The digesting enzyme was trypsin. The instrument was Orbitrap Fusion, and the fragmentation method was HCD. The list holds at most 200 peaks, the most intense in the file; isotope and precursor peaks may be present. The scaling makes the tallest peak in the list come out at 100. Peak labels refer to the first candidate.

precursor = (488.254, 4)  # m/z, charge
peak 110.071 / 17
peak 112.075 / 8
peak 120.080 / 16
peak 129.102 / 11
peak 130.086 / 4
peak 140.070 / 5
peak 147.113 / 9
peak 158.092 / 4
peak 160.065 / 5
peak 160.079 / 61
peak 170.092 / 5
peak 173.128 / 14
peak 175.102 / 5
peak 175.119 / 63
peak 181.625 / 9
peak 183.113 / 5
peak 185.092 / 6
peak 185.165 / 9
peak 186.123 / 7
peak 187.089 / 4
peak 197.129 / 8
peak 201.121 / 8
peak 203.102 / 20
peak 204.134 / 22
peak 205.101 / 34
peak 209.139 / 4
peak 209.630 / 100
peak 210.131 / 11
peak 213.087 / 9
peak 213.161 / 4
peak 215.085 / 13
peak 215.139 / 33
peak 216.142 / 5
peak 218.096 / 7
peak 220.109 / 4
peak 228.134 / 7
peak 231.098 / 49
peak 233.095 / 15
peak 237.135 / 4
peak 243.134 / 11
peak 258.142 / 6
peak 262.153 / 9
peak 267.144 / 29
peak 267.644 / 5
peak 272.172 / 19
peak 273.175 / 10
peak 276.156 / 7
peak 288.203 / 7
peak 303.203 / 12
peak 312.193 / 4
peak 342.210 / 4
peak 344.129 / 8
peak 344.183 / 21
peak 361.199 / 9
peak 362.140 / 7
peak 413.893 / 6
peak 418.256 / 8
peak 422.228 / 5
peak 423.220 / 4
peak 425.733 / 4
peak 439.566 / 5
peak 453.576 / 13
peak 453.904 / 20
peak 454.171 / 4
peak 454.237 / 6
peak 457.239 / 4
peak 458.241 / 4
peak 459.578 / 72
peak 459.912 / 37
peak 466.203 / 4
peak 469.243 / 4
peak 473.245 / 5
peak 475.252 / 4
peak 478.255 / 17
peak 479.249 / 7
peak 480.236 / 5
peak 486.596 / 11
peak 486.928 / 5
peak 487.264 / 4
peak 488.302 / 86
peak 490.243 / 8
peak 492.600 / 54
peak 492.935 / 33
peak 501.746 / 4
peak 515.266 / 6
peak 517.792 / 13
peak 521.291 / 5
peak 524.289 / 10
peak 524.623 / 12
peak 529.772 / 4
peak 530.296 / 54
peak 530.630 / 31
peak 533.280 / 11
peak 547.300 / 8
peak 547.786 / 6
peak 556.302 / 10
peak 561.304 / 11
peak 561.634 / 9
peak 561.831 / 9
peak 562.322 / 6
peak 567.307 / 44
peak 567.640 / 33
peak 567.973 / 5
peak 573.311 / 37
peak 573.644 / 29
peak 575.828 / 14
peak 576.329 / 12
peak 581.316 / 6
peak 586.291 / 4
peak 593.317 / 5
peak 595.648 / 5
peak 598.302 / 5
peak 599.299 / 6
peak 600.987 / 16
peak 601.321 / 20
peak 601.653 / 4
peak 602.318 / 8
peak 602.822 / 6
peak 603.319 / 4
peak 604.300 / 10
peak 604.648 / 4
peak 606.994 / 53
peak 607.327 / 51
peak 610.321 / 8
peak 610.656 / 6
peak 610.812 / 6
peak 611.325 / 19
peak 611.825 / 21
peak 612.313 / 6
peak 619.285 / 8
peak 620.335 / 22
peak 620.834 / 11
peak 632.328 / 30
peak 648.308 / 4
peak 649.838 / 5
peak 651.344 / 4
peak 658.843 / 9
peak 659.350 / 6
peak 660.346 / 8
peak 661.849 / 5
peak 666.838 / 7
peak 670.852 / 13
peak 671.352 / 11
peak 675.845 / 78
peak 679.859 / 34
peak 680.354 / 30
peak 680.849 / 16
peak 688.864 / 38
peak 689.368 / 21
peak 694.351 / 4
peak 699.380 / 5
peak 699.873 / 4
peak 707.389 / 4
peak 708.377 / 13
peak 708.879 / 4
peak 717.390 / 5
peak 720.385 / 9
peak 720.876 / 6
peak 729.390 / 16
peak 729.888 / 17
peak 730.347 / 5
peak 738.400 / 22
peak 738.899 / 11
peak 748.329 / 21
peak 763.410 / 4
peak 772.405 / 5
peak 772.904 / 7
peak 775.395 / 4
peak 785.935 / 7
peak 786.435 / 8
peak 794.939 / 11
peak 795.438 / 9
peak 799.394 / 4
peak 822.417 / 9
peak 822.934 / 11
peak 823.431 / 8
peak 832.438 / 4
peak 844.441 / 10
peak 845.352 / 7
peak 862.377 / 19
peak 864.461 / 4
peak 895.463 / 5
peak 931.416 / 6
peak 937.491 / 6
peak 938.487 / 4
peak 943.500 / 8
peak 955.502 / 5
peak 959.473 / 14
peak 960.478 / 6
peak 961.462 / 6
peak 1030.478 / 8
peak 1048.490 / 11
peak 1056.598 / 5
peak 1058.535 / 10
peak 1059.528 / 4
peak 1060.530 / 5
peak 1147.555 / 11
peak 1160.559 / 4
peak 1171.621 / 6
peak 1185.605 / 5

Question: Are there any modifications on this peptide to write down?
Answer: No reportable modification.

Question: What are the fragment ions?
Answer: 175.119 [y1 +R], 418.256 [y3 +SR], 209.630 [y3^2], 533.280 [y4 +D], 267.144 [y4^2], 648.308 [y5 +D], 955.502 [y8 +PPI], 478.255 [y8^2], 556.302 [y9^2 +R], 620.335 [y10^2 +Q], 413.893 [y10^3], 688.864 [y11^2 +H], 459.578 [y11^3], 738.400 [y12^2 +V], 492.600 [y12^3], 794.939 [y13^2 +I], 530.296 [y13^3], 573.311 [y14^3 +E], 606.994 [y15^3 +T], 233.095 [b2 +MT], 362.140 [b3 +E], 473.245 [b12^3], 158.092 [y1-NH3], 515.266 [y4-H2O], 258.142 [y4-H2O^2], 937.491 [y8-H2O], 469.243 [y8-H2O^2], 547.300 [y9-H2O^2], 547.786 [y9-NH3^2], 611.325 [y10-H2O^2], 611.825 [y10-NH3^2], 679.859 [y11-H2O^2], 729.390 [y12-H2O^2], 729.888 [y12-NH3^2], 785.935 [y13-H2O^2], 215.085 [b2-H2O], 344.129 [b3-H2O], 1171.621 [b10-H2O], 205.101 [a2], 185.165 [int IV-CO], 203.102 [int TE-CO], 209.139 [int VH-CO], 213.087 [int TE-H2O], 213.161 [int IV], 215.139 [int EI-CO], 231.098 [int TE], 237.135 [int VH], 243.134 [int EI], 344.183 [int TEI], 422.228 [int HQR], 110.071 [Imm-H], 210.131 [y3^2+i], 216.142 [int EI-CO+i], 267.644 [y4^2+i], 459.912 [y11^3+i], 492.935 [y12^3+i], 530.630 [y13^3+i], 573.644 [y14^3+i], 607.327 [y15^3+i], 620.834 [y10^2+i], 689.368 [y11^2+i], 738.899 [y12^2+i], 786.435 [y13-H2O^2+i], 795.438 [y13^2+i], 938.487 [y8-H2O+i]

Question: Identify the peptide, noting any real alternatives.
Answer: MTEIVHQRPPIDDSRR
Confidence: very strong, 99%

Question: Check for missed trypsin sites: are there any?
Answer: 1, located after R15.